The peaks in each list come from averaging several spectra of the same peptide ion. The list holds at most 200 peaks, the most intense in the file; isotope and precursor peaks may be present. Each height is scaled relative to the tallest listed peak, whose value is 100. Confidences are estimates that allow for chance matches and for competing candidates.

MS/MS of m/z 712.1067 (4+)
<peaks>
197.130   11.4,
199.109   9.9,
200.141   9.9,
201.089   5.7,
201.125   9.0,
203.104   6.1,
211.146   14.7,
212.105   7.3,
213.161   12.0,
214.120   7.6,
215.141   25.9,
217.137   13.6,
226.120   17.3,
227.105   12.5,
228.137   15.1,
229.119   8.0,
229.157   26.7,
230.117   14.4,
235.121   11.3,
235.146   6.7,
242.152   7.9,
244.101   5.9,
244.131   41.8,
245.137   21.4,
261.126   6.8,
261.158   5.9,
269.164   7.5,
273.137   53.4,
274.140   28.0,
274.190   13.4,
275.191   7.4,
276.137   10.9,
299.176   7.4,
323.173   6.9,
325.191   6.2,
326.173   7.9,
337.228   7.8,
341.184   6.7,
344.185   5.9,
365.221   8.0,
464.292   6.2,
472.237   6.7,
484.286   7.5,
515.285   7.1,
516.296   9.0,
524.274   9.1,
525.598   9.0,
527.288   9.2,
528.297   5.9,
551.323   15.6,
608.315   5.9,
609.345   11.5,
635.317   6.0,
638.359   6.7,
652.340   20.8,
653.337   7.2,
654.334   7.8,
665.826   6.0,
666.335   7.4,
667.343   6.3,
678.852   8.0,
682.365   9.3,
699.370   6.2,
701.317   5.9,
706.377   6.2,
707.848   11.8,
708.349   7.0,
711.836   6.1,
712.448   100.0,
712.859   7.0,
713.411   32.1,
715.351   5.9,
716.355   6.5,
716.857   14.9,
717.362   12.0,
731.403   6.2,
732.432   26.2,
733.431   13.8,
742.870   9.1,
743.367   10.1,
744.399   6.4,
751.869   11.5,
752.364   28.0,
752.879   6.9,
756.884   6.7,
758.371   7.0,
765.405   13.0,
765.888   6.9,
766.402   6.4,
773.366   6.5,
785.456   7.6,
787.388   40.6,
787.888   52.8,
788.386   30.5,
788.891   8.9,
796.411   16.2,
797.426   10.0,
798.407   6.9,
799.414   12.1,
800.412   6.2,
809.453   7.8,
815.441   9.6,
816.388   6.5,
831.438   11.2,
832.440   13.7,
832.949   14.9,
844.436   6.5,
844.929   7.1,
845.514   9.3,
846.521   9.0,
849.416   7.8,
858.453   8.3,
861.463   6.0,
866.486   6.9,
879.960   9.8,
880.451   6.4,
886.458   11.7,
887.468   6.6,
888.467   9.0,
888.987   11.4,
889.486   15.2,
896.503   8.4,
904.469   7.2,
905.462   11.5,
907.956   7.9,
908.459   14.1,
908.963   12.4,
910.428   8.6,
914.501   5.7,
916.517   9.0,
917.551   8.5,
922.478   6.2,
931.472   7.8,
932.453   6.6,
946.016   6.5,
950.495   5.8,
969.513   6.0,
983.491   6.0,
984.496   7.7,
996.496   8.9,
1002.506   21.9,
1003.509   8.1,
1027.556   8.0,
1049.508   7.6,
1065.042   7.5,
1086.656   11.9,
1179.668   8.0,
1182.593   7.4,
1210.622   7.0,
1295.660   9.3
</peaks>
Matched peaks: y4 464.292 | y5 551.323 | y6 682.365 | y7 796.411 | y9 996.496 | y11 1182.593 | y12 1295.660 | y13++ 716.857 | y14++ 765.405 | y20+++ 752.364 | b3 214.120 | b15++ 832.440 | y8-NH3 908.459 | y14-NH3++ 756.884 | p-NH3++++ 707.848 | y13++ isotope 717.362 | y7 isotope 797.426 | b15++ isotope 832.949
Proposed peptides:
#1 GVGMVFQSYALYPHLSVAENMSFGLK (high, 90%)
Modifications: none | Backbone bonds with an ion: 11 of 25 | Taxon: Escherichia coli

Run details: Source species: Escherichia coli. The peptide ions were fragmented by HCD.